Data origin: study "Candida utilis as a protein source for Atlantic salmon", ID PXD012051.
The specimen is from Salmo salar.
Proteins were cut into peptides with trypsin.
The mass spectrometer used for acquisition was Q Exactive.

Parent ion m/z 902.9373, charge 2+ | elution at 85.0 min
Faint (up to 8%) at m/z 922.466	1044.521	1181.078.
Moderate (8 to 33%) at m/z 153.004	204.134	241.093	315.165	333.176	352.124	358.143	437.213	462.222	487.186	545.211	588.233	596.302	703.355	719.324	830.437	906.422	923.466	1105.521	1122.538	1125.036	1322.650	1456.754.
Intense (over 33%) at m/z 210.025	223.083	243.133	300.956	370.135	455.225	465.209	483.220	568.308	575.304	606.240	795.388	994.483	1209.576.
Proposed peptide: SH[+15.9949]ELISQAQGYLEEGK - likely, 75%
Observed mass: 1803.860 Da
Ion assignments: 204.134: y2; 333.176: y3; 462.222: y4; 575.304: y5; 795.388: y7; 994.483: y9; 1122.538: y10; 1209.576: y11; 1322.650: y12; 241.093: b2; 370.135: b3; 483.220: b4; 596.302: b5; 315.165: y3-H2O; 906.422: y8-NH3; 1105.521: y10-NH3; 223.083: b2-H2O; 352.124: b3-H2O; 465.209: b4-H2O; 455.225: a4; 568.308: a5; 243.133: int. EL